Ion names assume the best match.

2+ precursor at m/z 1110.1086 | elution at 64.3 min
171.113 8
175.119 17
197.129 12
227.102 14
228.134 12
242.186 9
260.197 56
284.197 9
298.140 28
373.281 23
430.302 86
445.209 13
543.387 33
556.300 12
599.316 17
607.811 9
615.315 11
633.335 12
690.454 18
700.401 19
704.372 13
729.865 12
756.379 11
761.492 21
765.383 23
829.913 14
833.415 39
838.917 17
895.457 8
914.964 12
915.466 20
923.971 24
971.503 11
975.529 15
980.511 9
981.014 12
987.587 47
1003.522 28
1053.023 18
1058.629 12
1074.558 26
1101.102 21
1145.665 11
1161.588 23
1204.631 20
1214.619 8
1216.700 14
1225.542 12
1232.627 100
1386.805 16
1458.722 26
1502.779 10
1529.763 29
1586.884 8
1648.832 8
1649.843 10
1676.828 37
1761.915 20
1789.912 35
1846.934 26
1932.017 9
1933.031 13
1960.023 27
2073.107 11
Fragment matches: y2 +LK (260.197); y3 +L (373.281); y4 +G (430.302); y5 +I (543.387); y6 +F (690.454); y7 +A (761.492); y9 +PE (987.587); y10 +A (1058.629); y11 +S (1145.665); y12 +A (1216.700); y14 +GL (1386.805); y16 +AE (1586.884); b5 (633.335); b6 +A (704.372); b7 +E (833.415); b9 +GL (1003.522); b10 +A (1074.558); b11 +S (1161.588); b12 +A (1232.627); b14 +PE (1458.722); b14²⁺ (729.865); b15 +A (1529.763); b15²⁺ (765.383); b16 +F (1676.828); b16²⁺ (838.917); b17 +I (1789.912); b17²⁺ (895.457); b18 +G (1846.934); b18²⁺ (923.971); b19 +L (1960.023); b19²⁺ (980.511); b20 +L (2073.107); y2-H2O (242.186); b12-H2O (1214.619); b12-H2O²⁺ (607.811); b15-H2O²⁺ (756.379); b16-H2O²⁺ (829.913); b18-H2O²⁺ (914.964); b19-H2O²⁺ (971.503); a9 (975.529); a12 (1204.631); a16 (1648.832); a17 (1761.915); a19 (1932.017); parent-H2O²⁺ (1101.102); int(GL) (171.113); int(PE) (227.102); int(IGL) (284.197); int(APE) (298.140); int(PEAF) (445.209); int(PEAFIG) (615.315); b18-H2O²⁺ M+1 (915.466); b19²⁺ M+1 (981.014); a16 M+1 (1649.843); a19 M+1 (1933.031)
Best hit: FRESIAEGLASAPEAFIGLLK
Assignment confidence: firm
Runners-up: -
PTMs: none
Elemental formula: C102H163N25O30
Monoisotopic mass: 2218.1998 Da
Precursor mass error: +1.3 ppm
Intensity explained: 90%
Backbone bonds with an ion: 14 of 20
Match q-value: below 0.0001
Measured neutral mass: 2218.203 Da

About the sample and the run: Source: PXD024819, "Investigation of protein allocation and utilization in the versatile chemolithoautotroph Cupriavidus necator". Organism of origin: Cupriavidus necator H16. The sample: strain: H16 (DSM 428); genome: GCA_000009285.2; material: whole cells; setting: chemostat steady state; medium: minimal medium, ammonium limitation (fructose carbon source); dilution rate: 0.20 per hour. The sample was digested using trypsin. Fragmentation by HCD; spectra measured on Q Exactive HF.